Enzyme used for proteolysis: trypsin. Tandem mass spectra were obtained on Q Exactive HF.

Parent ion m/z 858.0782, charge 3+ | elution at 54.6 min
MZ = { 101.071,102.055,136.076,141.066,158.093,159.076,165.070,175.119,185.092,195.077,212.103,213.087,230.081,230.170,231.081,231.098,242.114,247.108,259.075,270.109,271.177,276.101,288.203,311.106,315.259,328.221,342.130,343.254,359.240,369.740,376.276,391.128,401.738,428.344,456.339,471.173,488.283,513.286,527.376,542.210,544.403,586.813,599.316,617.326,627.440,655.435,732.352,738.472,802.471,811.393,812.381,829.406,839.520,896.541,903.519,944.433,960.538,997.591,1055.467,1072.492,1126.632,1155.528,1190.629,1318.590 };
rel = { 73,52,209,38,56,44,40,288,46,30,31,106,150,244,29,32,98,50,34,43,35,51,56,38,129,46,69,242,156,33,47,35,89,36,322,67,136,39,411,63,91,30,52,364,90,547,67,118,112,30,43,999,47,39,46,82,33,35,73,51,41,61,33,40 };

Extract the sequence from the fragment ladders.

The precursor ion (m/z 858.0782, charge 3+) has a neutral mass of 2571.213 Da.

y series, C-terminal residue first, counted from water plus a proton (19.018):
y1 175.119: +156.101 = R
y2 288.203: +113.084 = L/I
y3 359.240: +71.037 = A
y4 488.283: +129.043 = E
y5 617.326: +129.043 = E
y6 732.352: +115.026 = D
y7 829.406: +97.054 = P
y8 944.433: +115.027 = D
y9 1072.492: +128.059 = Q
Final y -> MH+: 1499.73 = a gap (residues unknown)

b ladder, starting at 1.007 for a proton, read from the N-terminus:
b1 343.254: +342.247 = L/I with the terminal +229.16
b2 456.339: +113.085 = L/I
b3 527.376: +71.037 = A
b4 655.435: +128.059 = Q
b5 802.471: +147.036 = M(+15.99)
b6 903.519: +101.048 = T
b7 960.538: +57.019 = G
b9 1190.629: +230.091 = possibly E + T, or M + V (order not shown)

Joining the ladders at b 1190.629 and y 1072.492: 310.11 = possibly M(+15.99) + Y (order not shown)

Combined: (+229.16)-LLAQM(+15.99)TG[gap 230.091][gap 310.11]QDPDEEALR. These steps give only the mass of each gap. L stands for leucine or isoleucine, which have the same mass.

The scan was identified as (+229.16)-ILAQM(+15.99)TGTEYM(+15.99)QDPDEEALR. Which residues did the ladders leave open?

Gap 230.091 -> TE (230.090)
Gap 310.11 -> YM(+15.99) (310.099)
Whole peptide: calculated 2571.204 Da, measured 2571.213.

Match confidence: high
Matched peaks: y_7 829.406, b_4 655.435, b_3 527.376, y_5 617.326, b_2 456.339, y_1 175.119, whole tag 230.170, b_1 343.254, imm. Y 136.076, y_3 359.240, y_4 488.283, a_1 315.259, b_5-64 738.472, b_5 802.471, internal DP 213.087, a_4 627.440, y_8 944.433, y_9-17 1055.467, imm. Q 101.071, internal PDE 342.130, internal PDEE 471.173, y_6 732.352, internal PDEEA 542.210, y_10-64 1155.528, y_1-17 158.093, y_2 288.203, y_5-18 599.316, imm. E 102.055, internal QM(+15.99) 276.101, y_9 1072.492, b_6-64 839.520, b_6 903.519, internal DP-28 185.092, internal TG 159.076, y_7-17 812.381, b_9-64 1126.632, y_11-64 1318.590, b_7-64 896.541, internal YM(+15.99) 311.106, internal TG-18 141.066, a_2 428.344, y_2-17 271.177, b_8-64 997.591, internal M(+15.99)QD 391.128, b_9 1190.629, b_7 960.538, internal TE 231.098, y_7-18 811.393